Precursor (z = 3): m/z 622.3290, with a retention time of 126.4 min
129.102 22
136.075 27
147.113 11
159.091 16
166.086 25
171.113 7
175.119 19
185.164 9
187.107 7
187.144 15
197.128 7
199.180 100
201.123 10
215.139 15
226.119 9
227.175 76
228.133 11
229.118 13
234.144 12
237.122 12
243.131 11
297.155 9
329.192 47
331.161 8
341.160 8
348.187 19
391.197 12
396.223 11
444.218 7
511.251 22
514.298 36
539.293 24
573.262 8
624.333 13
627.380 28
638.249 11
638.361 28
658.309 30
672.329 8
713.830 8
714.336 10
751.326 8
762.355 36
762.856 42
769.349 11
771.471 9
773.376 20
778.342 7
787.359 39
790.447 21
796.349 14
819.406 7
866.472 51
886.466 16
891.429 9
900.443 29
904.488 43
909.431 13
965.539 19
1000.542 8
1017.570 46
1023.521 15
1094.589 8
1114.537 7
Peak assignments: 147.113 (y1), 234.144 (y2), 348.187 (y3), 511.251 (y4), 787.359 (y6), 900.443 (y7), 1114.537 (y9), 539.293 (b5), 638.361 (b6), 866.472 (b8), 965.539 (b9), 129.102 (y1-H2O), 331.161 (y3-NH3), 166.086 (y3-NH3 2+), 769.349 (y6-H2O), 226.119 (b2-NH3), 297.155 (PQA internal), 396.223 (PQAV internal), 624.333 (PQAVLD internal), 136.075 (immonium Y)
Proposed sequence: KNPQAVLDVLEFYNSK 99%
Modifications: none; Molecular formula: C85H133N21O26; Precursor error: -4.2 ppm; Explained intensity: 31%; Backbone bonds with an ion: 10 of 15; Protein: Serine/threonine-protein kinase PAK 1 (Pak1, O88643); Residues: 119-134; Precursor neutral mass: 1863.965 Da

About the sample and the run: Organism(s): Mus musculus. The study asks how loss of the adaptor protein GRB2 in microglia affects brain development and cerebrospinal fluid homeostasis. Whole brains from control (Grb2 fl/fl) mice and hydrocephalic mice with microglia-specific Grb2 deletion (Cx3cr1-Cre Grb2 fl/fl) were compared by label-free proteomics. Recorded for this sample: material: whole brain; genotype: wild type (Grb2 fl/fl control). Proteins were proteolysed with trypsin. Instrument: Q Exactive Plus, HCD.